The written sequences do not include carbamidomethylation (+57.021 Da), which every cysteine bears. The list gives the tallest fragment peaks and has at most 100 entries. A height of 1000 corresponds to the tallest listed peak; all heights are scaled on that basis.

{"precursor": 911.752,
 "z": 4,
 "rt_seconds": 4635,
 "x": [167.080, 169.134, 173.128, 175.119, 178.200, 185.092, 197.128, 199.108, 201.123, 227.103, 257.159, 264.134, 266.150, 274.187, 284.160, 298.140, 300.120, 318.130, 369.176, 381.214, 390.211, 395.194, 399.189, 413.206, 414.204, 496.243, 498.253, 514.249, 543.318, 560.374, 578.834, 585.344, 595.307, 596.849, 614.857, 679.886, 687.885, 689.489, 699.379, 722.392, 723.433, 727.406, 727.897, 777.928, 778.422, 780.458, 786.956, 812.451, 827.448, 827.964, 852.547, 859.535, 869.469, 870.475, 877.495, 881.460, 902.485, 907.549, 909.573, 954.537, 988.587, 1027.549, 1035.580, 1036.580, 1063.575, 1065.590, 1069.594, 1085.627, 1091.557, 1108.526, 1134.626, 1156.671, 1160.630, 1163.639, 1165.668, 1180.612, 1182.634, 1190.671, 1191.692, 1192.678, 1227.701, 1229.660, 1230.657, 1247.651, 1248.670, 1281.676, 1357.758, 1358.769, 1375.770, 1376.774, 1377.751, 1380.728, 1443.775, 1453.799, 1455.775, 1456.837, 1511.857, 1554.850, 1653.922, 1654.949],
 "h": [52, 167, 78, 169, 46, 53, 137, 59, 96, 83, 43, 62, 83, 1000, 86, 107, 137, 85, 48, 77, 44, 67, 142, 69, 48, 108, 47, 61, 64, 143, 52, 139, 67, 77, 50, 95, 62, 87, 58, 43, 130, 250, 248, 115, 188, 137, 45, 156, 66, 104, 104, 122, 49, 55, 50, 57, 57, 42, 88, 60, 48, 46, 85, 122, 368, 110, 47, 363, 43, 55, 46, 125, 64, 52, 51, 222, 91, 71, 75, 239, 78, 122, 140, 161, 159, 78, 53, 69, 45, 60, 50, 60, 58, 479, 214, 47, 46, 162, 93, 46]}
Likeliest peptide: [+32.0564]-VTAINK[+32.0564]YGPGEPSPVSETVVTPEAAPEK[+32.0564]NPVDVR - toss-up, 40%
Measured neutral mass: 3642.979 Da
Matched peaks: 175.119 y1 | 274.187 y2 | 585.344 y5 | 699.379 y6 | 859.535 y7 | 988.587 y8 | 1085.627 y9 | 543.318 y9²⁺ | 1156.671 y10 | 578.834 y10²⁺ | 1227.701 y11 | 1453.799 y13 | 727.406 y13²⁺ | 1554.850 y14 | 777.928 y14²⁺ | 1653.922 y15 | 827.448 y15²⁺ | 257.159 y2-NH3 | 1281.676 y24-NH3²⁺ | 1036.580 b20-H2O²⁺ | 266.150 int. SPV-H2O | 284.160 int. SPV | 298.140 int. PEA | 300.120 int. SET-H2O | 318.130 int. SET | 369.176 int. PEAA | 381.214 int. PSPV | 399.189 int. TPEA | 413.206 int. PVSE | 514.249 int. PVSET

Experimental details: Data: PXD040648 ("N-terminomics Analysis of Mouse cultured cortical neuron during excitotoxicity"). Derived from Mus musculus. Sample conditions: strain: C57BL/6; material: primary cortical neurons (embryonic, 7 days in vitro); medium: neurobasal medium with B27; extract: N-terminal peptide enrichment (TAILS); fraction: fraction 2. The protein sample was treated with trypsin for digestion. Spectra were acquired by HCD fragmentation; the instrument was LTQ Orbitrap.